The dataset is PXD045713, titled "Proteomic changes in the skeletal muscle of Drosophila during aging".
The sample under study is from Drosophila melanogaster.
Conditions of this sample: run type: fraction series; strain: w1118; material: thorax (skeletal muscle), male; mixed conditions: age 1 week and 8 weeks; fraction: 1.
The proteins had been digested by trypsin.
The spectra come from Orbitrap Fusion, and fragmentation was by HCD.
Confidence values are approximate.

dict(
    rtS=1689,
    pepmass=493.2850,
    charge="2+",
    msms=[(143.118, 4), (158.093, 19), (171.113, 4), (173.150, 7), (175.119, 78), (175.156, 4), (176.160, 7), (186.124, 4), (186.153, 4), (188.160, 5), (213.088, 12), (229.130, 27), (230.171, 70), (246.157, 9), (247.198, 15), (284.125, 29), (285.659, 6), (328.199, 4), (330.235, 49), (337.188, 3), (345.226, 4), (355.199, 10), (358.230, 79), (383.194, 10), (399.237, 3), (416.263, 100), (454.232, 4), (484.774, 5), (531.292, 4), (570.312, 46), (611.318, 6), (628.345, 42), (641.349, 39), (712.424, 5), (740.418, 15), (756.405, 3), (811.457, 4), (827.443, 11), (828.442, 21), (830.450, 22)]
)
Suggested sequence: [+229.1629]-QPDAVAR
How sure: near certain
Mods: a TMT 6/10/11-plex tag on the N-terminus
Molecular formula: C39[13C]4H73N12[15N]O13
Monoisotopic mass: 984.5555 Da
Explained intensity: 84%
Protein's organism: Drosophila melanogaster
Residues the ladder does not order: none
Annotated peaks:
- y1, 175.119
- y2, 246.157
- y3, 345.226
- y4, 416.263
- y5, 531.292
- y6, 628.345
- b1, 358.230
- b3, 570.312
- b4, 641.349
- b5, 740.418
- b6, 811.457
- y1-NH3, 158.093
- y2-NH3, 229.130
- y3-NH3, 328.199
- y4-NH3, 399.237
- y6-NH3, 611.318
- a1, 330.235
- a5, 712.424
- precursor-NH3++, 484.774
- internal AV-CO, 143.118
- internal AV, 171.113
- internal PD, 213.088
- internal PDA, 284.125
- internal PDAV, 383.194
- internal PDAVA, 454.232
- cleaved tag, 230.171